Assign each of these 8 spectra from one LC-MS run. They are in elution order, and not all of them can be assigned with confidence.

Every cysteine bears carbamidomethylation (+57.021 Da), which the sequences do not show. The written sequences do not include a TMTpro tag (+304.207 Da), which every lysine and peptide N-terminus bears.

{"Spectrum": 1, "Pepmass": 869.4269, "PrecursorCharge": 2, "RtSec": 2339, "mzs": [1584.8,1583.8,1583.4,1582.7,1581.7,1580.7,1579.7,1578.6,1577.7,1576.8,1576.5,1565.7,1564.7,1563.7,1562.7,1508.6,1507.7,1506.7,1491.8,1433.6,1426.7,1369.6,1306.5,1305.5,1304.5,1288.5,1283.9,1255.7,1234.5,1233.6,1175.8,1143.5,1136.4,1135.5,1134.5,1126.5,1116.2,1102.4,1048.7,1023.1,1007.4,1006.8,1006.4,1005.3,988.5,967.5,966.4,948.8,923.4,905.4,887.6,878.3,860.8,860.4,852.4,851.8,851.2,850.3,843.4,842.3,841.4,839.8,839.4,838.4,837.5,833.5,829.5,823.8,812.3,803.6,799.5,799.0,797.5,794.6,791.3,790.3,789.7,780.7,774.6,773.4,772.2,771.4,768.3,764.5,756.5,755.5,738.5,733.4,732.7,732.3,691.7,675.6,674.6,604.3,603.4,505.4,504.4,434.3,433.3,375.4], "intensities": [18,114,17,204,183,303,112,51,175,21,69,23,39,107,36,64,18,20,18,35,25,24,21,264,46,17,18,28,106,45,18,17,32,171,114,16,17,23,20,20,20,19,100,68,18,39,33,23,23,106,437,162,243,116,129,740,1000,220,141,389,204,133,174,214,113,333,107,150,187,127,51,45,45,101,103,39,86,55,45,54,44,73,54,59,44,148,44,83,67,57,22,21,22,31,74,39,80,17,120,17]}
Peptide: QAVEYACQNGHR picked at isotope +1
P(correct): 55%
Runners-up: QAVEYACQN[Deamidated]GHR (confidence 20%); QAVEYACQ[Deamidated]NGHR (confidence 15%)
A deamidated peptide is hard to tell from a heavier isotope of the unmodified one.
Taxon: Streptomyces formicae
Fragment assignments (top candidate): 771.4 (y6) | 842.3 (y7) | 1005.3 (y8) | 1134.5 (y9) | 1233.6 (y10) | 1304.5 (y11) | 433.3 (b1) | 504.4 (b2) | 603.4 (b3) | 732.3 (b4) | 966.4 (b6) | 1126.5 (b7) | 1562.7 (b11) | 878.3 (b5-17) | 434.3 (b1 isotope) | 604.3 (b3 isotope) | 772.2 (y6 isotope) | 843.4 (y7 isotope)

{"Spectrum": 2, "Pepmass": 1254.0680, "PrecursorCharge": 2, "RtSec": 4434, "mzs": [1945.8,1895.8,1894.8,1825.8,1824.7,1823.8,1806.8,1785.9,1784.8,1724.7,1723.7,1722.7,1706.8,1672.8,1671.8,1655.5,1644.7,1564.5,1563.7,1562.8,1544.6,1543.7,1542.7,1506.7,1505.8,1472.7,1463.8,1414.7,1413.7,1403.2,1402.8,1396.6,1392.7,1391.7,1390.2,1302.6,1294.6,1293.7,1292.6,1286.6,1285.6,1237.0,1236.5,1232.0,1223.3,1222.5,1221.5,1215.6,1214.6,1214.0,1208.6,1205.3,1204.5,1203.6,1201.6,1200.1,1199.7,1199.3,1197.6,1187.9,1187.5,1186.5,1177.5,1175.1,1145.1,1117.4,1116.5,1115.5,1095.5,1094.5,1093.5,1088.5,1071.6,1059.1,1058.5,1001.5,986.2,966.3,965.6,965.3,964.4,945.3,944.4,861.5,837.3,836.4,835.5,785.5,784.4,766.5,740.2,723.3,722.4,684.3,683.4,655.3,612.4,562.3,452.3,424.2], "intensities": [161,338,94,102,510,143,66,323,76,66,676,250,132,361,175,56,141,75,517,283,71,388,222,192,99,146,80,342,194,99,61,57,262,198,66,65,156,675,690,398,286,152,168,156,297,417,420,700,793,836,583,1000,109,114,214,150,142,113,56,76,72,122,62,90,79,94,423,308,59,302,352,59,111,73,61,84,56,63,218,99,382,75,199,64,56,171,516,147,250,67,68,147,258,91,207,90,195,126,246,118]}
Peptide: FCATCGNVAQEELCNICR picked at isotope +1
P(correct): 95%
Calculated monoisotopic mass: 2505.1194 Da; Taxon: Streptomyces formicae; Stretches of unproven order: N15-R18
Fragment assignments: 562.3 (y4) | 722.4 (y5) | 835.5 (y6) | 964.4 (y7) | 1093.5 (y8) | 1221.5 (y9) | 1292.6 (y10) | 1391.7 (y11) | 1505.8 (y12) | 1562.8 (y13) | 1722.7 (y14) | 1823.8 (y15) | 1894.8 (y16) | 452.3 (b1) | 612.4 (b2) | 683.4 (b3) | 784.4 (b4) | 944.4 (b5) | 1001.5 (b6) | 1115.5 (b7) | 1214.6 (b8) | 1285.6 (b9) | 1413.7 (b10) | 1542.7 (b11) | 1671.8 (b12) | 1784.8 (b13) | 1203.6 (y9-18) | 1806.8 (y15-17) | 766.5 (b4-18) | 1197.6 (b8-17) | 1396.6 (b10-17) | 424.2 (a1) | 655.3 (a3) | 1186.5 (a8) | 684.3 (b3 isotope) | 723.3 (y5 isotope) | 785.5 (b4 isotope) | 836.4 (y6 isotope) | 945.3 (b5 isotope) | 965.3 (y7 isotope) | 1094.5 (y8 isotope) | 1215.6 (b8 isotope) | 1293.7 (y10 isotope)

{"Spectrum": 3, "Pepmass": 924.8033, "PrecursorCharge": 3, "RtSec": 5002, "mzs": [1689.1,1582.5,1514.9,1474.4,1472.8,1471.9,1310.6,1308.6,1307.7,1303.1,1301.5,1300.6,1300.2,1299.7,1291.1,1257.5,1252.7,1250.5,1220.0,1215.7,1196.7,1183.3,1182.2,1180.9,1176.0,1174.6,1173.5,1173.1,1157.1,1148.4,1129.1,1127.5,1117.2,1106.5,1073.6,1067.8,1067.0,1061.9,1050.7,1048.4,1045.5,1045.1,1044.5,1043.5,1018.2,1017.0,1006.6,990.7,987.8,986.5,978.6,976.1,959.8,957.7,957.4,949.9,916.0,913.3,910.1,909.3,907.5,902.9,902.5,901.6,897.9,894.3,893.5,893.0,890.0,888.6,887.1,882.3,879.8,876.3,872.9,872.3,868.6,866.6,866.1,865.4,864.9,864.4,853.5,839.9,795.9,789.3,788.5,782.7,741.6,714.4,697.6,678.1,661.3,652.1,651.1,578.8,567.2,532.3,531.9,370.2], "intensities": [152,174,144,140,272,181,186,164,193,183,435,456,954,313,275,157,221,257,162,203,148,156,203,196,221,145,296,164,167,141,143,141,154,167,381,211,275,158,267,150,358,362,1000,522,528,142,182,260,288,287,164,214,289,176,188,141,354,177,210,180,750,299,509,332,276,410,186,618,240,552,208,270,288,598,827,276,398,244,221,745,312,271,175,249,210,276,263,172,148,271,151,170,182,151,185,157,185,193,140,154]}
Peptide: LLEGALDGPSDVQEGPDEEELVR picked at isotope +1
P(correct): 75%
Fragment assignments: 986.5 (y8) | 1043.5 (y9) | 1300.6 (y11) | 788.5 (b5) | 901.6 (b6) | 1073.6 (b8) | 1471.9 (b12) | 865.4 (b14^2+) | 893.5 (b15^2+) | 370.2 (y3-17) | 872.3 (y7-17) | 1301.5 (y11 isotope)

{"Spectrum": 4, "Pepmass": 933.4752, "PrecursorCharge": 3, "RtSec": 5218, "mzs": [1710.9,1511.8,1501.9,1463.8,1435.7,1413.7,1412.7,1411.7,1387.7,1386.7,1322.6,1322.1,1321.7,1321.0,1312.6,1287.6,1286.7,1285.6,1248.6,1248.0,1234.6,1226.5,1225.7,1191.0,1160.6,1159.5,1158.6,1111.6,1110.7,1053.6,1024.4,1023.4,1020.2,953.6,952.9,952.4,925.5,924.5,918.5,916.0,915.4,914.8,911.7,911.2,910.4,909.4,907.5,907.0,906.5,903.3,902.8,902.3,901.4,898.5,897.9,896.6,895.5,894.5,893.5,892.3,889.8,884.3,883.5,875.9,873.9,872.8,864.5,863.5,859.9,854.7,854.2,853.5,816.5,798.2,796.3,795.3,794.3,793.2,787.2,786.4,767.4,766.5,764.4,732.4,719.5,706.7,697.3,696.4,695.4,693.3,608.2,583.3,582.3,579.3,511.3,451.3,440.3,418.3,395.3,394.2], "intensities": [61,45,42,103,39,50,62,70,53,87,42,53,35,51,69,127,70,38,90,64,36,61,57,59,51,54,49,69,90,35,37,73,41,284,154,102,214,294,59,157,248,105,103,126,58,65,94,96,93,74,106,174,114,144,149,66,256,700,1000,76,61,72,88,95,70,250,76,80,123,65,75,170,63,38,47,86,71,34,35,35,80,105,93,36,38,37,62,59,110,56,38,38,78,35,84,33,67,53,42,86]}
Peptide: ICWEPPAQVDADSVASALAAHGAR picked at isotope +2
P(correct): 95%
Calculated monoisotopic mass: 2795.3986 Da; Taxon: Streptomyces formicae; Stretches of unproven order: C2-W3, P5-A7, D10-A11, S13-V14, H21-R24
Fragment assignments: 440.3 (y4) | 511.3 (y5) | 582.3 (y6) | 695.4 (y7) | 766.5 (y8) | 853.5 (y9) | 924.5 (y10) | 1110.7 (y12) | 1225.7 (y13) | 1411.7 (y15) | 952.9 (y20^2+) | 418.3 (b1) | 764.4 (b3) | 893.5 (b4) | 1158.6 (b7) | 1286.7 (b8) | 906.5 (y10-18) | 907.5 (y10-17) | 583.3 (y6 isotope) | 696.4 (y7 isotope) | 894.5 (b4 isotope) | 925.5 (y10 isotope) | 1111.6 (y12 isotope) | 1412.7 (y15 isotope)

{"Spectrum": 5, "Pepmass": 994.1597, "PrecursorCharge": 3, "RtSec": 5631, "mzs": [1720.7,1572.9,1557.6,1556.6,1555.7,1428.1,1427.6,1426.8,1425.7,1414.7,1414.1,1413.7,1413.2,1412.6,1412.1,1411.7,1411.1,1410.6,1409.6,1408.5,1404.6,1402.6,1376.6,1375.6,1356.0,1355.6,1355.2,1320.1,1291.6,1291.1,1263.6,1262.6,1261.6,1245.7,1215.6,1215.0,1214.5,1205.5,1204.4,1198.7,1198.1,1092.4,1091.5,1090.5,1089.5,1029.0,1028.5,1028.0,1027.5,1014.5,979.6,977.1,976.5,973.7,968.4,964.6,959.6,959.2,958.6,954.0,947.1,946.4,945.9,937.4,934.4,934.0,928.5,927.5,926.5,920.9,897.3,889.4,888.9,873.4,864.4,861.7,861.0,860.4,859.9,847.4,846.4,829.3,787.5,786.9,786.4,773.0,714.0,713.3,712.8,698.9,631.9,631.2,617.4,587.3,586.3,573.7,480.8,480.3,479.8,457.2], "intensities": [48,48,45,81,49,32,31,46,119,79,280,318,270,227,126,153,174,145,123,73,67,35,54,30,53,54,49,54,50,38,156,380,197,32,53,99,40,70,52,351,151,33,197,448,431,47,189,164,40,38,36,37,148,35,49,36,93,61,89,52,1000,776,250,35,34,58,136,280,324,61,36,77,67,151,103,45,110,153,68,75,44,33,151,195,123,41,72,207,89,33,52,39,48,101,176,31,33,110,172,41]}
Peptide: ATRPLDFGVYFFGDYPQDENAPR picked at isotope +1
P(correct): 60%
Runners-up: ATRPLDFGVYFFGDYPQ[Deamidated]DENAPR (confidence 35%)
A deamidated peptide is hard to tell from a heavier isotope of the unmodified one.
Taxon: Streptomyces formicae
Fragment assignments (top candidate): 457.2 (y4) | 586.3 (y5) | 829.3 (y7) | 926.5 (y8) | 1089.5 (y9) | 1261.6 (y11) | 1555.7 (y13) | 958.6 (b6) | 479.8 (b6^2+) | 786.9 (b11^2+) | 946.4 (b14^2+) | 1028.0 (b15^2+) | 1198.1 (b18^2+)

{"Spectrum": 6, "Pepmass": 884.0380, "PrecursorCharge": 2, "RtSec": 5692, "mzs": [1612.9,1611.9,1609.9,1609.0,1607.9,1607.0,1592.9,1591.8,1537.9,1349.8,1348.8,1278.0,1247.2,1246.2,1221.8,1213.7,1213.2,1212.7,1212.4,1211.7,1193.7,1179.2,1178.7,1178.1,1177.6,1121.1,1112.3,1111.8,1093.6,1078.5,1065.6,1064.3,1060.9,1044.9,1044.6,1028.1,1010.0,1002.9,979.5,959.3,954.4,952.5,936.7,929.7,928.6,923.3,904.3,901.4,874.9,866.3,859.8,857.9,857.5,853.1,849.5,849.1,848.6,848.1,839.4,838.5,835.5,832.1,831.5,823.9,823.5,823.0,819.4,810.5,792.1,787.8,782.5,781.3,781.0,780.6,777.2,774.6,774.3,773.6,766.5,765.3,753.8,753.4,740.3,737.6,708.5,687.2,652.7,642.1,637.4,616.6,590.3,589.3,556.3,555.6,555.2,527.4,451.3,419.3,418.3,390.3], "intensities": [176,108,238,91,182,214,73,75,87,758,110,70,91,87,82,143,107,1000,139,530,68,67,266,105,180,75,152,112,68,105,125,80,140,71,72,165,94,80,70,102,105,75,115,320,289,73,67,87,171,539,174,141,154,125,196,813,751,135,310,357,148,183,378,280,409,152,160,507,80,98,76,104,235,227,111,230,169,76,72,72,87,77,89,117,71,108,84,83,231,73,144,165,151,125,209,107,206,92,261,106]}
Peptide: LHPADLILPAFVR picked at isotope +1
P(correct): 70%
Fragment assignments: 589.3 (y5) | 928.6 (y8) | 1211.7 (y11) | 1348.8 (y12) | 418.3 (b1) | 838.5 (b5) | 1177.6 (b8) | 1193.7 (y11-18) | 390.3 (a1) | 527.4 (a2) | 810.5 (a5) | 419.3 (b1 isotope)

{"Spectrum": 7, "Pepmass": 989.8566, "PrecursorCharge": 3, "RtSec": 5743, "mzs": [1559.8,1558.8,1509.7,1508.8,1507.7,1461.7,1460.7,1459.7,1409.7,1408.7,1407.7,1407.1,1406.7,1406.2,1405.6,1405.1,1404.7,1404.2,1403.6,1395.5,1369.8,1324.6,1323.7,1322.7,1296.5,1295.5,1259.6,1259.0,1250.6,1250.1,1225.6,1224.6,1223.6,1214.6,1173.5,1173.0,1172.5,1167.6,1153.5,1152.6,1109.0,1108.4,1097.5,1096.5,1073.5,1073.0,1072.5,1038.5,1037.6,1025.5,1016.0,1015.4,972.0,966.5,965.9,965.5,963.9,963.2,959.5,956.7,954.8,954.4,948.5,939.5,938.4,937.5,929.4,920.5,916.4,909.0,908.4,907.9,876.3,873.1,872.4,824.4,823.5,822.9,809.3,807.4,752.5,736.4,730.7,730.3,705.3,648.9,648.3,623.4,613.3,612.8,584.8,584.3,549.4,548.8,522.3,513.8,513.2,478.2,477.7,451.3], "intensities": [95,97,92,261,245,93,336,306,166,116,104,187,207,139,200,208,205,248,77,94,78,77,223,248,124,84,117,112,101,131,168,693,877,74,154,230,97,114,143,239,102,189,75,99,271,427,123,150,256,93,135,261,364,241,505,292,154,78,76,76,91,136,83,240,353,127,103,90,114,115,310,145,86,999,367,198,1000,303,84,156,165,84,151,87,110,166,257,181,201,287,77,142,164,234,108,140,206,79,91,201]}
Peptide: ACAEAFAAAGALVHVADVDAETAK picked at isotope +1
P(correct): 99%
Calculated monoisotopic mass: 2965.5465 Da; Taxon: Streptomyces formicae; Stretches of unproven order: A1-E4, G10-A11
Fragment assignments: 451.3 (y1) | 522.3 (y2) | 623.4 (y3) | 752.5 (y4) | 823.5 (y5) | 938.4 (y6) | 1037.6 (y7) | 1152.6 (y8) | 1223.6 (y9) | 1322.7 (y10) | 1459.7 (y11) | 1558.8 (y12) | 972.0 (y17^2+) | 736.4 (b4) | 807.4 (b5) | 954.4 (b6) | 1025.5 (b7) | 1096.5 (b8) | 1167.6 (b9) | 1295.5 (b11) | 1408.7 (b12) | 1507.7 (b13) | 822.9 (b14^2+) | 908.4 (b16^2+) | 965.9 (b17^2+) | 1073.0 (b19^2+) | 1173.0 (b21^2+) | 920.5 (y6-18) | 963.2 (y17-17^2+) | 956.7 (b17-18^2+) | 872.4 (b15^2+ or y14^2+) | 824.4 (y5 isotope) | 939.5 (y6 isotope) | 1038.5 (y7 isotope) | 1097.5 (b8 isotope) | 1153.5 (y8 isotope) | 1323.7 (y10 isotope) | 1460.7 (y11 isotope) | 1508.8 (b13 isotope) | 1559.8 (y12 isotope)

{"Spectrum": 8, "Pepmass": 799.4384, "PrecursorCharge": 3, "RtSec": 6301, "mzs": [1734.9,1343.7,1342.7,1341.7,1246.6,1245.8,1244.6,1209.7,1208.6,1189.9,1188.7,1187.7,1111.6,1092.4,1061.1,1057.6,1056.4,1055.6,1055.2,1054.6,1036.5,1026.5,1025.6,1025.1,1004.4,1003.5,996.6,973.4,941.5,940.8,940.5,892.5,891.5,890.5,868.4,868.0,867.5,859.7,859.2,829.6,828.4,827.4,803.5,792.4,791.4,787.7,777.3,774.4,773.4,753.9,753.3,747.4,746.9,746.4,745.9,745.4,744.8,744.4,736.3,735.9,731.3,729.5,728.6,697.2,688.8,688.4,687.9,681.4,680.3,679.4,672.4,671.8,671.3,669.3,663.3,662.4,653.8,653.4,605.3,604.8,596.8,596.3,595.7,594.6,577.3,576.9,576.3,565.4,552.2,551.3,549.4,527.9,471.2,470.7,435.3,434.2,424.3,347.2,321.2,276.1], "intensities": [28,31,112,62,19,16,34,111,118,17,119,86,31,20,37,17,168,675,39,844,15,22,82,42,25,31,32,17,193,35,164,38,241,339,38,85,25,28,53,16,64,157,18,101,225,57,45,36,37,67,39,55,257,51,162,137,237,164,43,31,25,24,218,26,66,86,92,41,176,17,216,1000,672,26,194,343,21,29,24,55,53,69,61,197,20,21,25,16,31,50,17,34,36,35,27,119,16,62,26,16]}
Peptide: LDFFLNPGPSLVEPAFATR picked at isotope +1
P(correct): 75%
Runners-up: LDFFLN[Deamidated]PGPSLVEPAFATR (confidence 25%)
A deamidated peptide is hard to tell from a heavier isotope of the unmodified one.
Taxon: Streptomyces formicae
Fragment assignments (top candidate): 347.2 (y3) | 565.4 (y5) | 662.4 (y6) | 791.4 (y7) | 890.5 (y8) | 1003.5 (y9) | 1187.7 (y11) | 594.6 (y11^2+) | 1244.6 (y12) | 1341.7 (y13) | 671.8 (y13^2+) | 728.6 (y14^2+) | 680.3 (b3) | 827.4 (b4) | 940.5 (b5) | 1054.6 (b6) | 1208.6 (b8) | 653.4 (b9^2+) | 868.0 (b13^2+) | 1025.1 (b16^2+) | 773.4 (y7-18) | 687.9 (b10-18^2+) | 744.4 (b11-18^2+) | 663.3 (y6 isotope) | 681.4 (b3 isotope) | 792.4 (y7 isotope) | 828.4 (b4 isotope) | 891.5 (y8 isotope) | 1004.4 (y9 isotope) | 1209.7 (b8 isotope) | 1245.8 (y12 isotope)

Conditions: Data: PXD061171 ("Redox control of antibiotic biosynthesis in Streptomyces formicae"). The sample analysed here came from Streptomyces formicae. The protein sample was treated with trypsin for digestion. Instrument: Orbitrap Eclipse, CID. The fragment scans are low resolution (about ±0.5 m/z).